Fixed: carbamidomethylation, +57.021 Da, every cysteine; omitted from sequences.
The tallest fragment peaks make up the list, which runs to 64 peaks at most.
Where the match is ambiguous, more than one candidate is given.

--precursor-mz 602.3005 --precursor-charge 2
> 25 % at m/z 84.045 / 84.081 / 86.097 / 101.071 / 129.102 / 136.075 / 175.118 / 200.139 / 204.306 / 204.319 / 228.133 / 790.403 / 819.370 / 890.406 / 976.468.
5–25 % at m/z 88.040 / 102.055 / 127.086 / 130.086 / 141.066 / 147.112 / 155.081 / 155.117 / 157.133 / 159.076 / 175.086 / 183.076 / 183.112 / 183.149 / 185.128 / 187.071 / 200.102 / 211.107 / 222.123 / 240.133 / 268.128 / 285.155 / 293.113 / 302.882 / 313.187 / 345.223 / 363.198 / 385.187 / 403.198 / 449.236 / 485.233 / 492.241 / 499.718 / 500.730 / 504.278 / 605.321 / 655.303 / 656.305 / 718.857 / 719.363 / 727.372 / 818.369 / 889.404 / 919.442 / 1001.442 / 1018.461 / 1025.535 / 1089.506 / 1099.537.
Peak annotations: 200.14 -> a2 | 976.47 -> y9 | 86.10 -> Imm-L/I | 175.12 -> y1 | 84.05 -> Imm-E-H2O | 228.13 -> b2 | 790.40 -> y7 | 102.06 -> Imm-E | 919.44 -> y8 | 605.32 -> y5 | 719.36 -> y6 | 88.04 -> Imm-D | 211.11 -> b2-NH3 | 504.28 -> y4 | 285.16 -> b3 | 268.13 -> b3-NH3 | 485.23 -> b5
Proposed sequence: NLGEANTTLDR, probability 99%
PTMs: none
Calculated mass: 1202.5891 Da
Bond coverage: 7 of 10
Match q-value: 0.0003
From protein: Protein prune homolog 2 (Prune2, Q52KR3)
Protein positions: 1430-1440
Taxon: Mus musculus
Precursor neutral mass: 1202.586 Da
Residues whose order the peaks leave open: N1-L2, T8-D10

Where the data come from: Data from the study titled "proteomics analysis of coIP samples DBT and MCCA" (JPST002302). Organism(s): Mus musculus. Recorded for this sample: treatment: anti-MCCA antibody pull-down. Protein digestion was performed with trypsin. Mass spectrometer: Q Exactive. Fragmentation method: HCD.